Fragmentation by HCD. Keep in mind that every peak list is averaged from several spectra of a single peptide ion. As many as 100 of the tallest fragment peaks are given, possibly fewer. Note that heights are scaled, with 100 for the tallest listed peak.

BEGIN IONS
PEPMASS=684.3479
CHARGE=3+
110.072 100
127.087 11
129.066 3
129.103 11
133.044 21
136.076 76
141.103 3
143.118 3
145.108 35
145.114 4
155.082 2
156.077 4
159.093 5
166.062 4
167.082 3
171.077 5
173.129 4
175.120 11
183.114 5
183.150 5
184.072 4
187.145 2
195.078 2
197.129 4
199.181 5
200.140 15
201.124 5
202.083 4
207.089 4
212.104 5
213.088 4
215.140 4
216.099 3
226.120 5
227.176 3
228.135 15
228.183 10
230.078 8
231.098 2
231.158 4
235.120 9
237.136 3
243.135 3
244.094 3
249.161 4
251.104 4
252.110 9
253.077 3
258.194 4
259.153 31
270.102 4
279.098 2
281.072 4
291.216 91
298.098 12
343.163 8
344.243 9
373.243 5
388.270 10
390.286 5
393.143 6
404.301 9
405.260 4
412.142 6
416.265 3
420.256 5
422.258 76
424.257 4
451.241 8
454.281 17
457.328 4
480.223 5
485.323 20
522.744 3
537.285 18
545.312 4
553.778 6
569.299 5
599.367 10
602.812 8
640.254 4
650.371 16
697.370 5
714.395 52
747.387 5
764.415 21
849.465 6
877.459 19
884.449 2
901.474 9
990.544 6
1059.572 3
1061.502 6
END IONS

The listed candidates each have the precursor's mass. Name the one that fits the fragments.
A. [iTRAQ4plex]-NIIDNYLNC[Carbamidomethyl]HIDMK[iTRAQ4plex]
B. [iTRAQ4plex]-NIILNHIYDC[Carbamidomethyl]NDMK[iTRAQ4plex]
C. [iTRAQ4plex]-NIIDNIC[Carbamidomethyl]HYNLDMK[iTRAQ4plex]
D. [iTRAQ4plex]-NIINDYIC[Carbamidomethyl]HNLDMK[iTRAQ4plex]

Selected: D, [iTRAQ4plex]-NIINDYIC[Carbamidomethyl]HNLDMK[iTRAQ4plex]. Match counts for b and y ions: 10 for A, 5 for B, 8 for C and 14 for D.

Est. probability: 99%
Peak assignments: 110.072: Imm-H; 133.044: Imm-C(cam); 136.076: Imm-Y; 145.108: intact tag; 199.181: internal-II-28; 200.140: internal-IN-28; 202.083: internal-ND-28; 227.176: internal-II; 228.135: internal-IN; 230.078: internal-ND; 231.158: a1; 251.104: internal-DY-28; 252.110: internal-HN; 259.153: b1; 270.102: internal-C[Carbamidomethyl]H-28; 279.098: internal-DY; 291.216: y1; 298.098: internal-C[Carbamidomethyl]H; 343.163: internal-IND; 344.243: a2; 393.143: internal-NDY; 412.142: internal-C[Carbamidomethyl]HN; 422.258: y2; 451.241: y6^2+; 457.328: a3; 480.223: internal-HNLD; 485.323: b3; 522.744: y7-17^2+; 537.285: y3; 599.367: b4; 650.371: y4; 697.370: b5-17; 714.395: b5; 747.387: y5-17; 764.415: y5; 849.465: a6; 877.459: b6; 884.449: y6-17; 901.474: y6; 990.544: b7; 1061.502: y7